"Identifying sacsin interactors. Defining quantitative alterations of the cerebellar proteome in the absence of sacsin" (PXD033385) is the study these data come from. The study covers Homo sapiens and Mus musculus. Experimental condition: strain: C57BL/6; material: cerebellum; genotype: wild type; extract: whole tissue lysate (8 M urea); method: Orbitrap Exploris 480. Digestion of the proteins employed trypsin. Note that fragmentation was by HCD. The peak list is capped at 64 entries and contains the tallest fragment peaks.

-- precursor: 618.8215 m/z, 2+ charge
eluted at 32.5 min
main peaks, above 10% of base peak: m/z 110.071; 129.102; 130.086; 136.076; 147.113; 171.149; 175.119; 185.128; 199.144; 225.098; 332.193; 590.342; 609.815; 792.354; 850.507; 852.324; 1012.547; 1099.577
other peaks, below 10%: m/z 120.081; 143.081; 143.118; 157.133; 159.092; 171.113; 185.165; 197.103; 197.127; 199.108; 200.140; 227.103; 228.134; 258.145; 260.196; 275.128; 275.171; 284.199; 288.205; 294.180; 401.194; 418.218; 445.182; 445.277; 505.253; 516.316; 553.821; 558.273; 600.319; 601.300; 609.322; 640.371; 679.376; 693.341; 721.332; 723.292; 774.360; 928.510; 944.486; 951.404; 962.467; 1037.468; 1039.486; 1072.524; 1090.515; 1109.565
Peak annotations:
147.113,y1
275.171,y2
332.193,y3
445.277,y4
516.316,y5
679.376,y6
1012.547,y9
1099.577,y10
225.098,b2
445.182,b4
558.273,b5
721.332,b6
962.467,b9
129.102,y1-H2O
130.086,y1-NH3
258.145,y2-NH3
774.360,b7-H2O
1072.524,b10-H2O
197.103,a2
609.815,precursor-H2O^2+
143.118,LG-CO internal
157.133,AL-CO internal
171.113,LG internal
185.128,AL internal
110.071,immonium H
136.076,immonium Y
Assignment: HSGYLYALGQK
Confidence in the match: confident, 99%
Modified residues: none | Formula: C57H85N15O16 | Precursor error: -1.2 ppm | Intensity explained: 61% | Cleavages seen: 9 of 10 | Precursor neutral mass: 1235.628 Da | Residues whose order the peaks leave open: G3-Y4